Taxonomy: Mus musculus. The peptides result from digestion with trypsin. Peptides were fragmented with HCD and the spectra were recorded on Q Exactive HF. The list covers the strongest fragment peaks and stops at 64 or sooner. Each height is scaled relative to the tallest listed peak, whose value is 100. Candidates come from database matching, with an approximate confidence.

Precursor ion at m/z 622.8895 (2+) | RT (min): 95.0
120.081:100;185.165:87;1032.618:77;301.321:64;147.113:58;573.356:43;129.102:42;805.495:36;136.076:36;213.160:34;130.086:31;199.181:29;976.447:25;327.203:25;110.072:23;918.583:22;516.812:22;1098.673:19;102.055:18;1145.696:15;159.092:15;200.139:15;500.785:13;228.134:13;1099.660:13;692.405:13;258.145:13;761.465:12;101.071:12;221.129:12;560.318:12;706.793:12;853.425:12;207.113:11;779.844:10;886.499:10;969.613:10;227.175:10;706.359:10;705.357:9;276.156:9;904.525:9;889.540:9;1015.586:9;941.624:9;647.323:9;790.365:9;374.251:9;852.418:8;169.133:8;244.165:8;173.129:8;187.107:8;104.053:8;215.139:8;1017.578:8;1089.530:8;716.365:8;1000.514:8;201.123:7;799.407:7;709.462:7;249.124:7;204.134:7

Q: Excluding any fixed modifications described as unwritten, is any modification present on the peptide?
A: Negative.

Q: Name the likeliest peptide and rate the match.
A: VLNIIRFLEK
Posterior probability: 0.99

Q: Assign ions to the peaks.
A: y(1)+ = 147.113 | y(2)+ = 276.156 | y(5)+ = 692.405 | y(6)+ = 805.495 | y(7)+ = 918.583 | y(8)+ = 1032.618 | y(8)++ = 516.812 | y(9)+ = 1145.696 | y(9)++ = 573.356 | b(2)+ = 213.160 | b(3)+ = 327.203 | b(6)+ = 709.462 | b(8)+ = 969.613 | b(9)+ = 1098.673 | y(1)-H2O+ = 129.102 | y(1)-NH3+ = 130.086 | y(2)-H2O+ = 258.145 | y(8)-NH3+ = 1015.586 | a(2)+ = 185.165 | a(8)+ = 941.624 | int(II-CO) = 199.181 | int(LN-CO) = 200.139 | int(II) = 227.175 | int(LN) = 228.134 | Imm-E = 102.055 | Imm-F = 120.081

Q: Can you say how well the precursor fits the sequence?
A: m/z (calc) = 622.8899; error = -0.6 ppm.

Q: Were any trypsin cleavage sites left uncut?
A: 1, on the C-terminal side of R6.

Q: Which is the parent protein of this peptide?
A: Sodium/potassium-transporting ATPase subunit beta-1 (Atp1b1, P14094), residues 102 to 111.

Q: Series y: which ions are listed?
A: y1, y2, y5, y6, y7, y8 and y9.